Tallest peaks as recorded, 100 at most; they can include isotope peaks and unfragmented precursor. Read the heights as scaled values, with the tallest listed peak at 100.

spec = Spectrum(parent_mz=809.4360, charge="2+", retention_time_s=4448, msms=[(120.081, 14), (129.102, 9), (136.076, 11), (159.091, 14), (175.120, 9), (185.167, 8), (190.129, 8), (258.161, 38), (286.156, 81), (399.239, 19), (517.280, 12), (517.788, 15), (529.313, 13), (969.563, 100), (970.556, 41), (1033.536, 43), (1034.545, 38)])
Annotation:
* 286.156 = b2
* 1033.536 = y9
* 1034.545 = y9 isotope
* 258.161 = a2
* 399.239 = b3
* 120.081 = F immonium
* 159.091 = W immonium
* 529.313 = y5
* 517.280 = y9^2+
* 175.120 = y1
Potential peptides:
- WVLWPM[Oxidation]LFPVASR, 0.90
Elemental formula: C80H116N18O16S
Calculated mass: 1616.8537 Da
Error: +2.3 ppm
Protein: Putative helicase MOV-10 (Mov10, P23249)
Taxon: Mus musculus
Observed mass: 1616.857 Da

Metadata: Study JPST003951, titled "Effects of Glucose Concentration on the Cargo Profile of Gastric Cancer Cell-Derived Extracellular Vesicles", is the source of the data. Sampled organism(s): Mus musculus. Digestion protease: trypsin. The mass spectrometer used for acquisition was Q Exactive.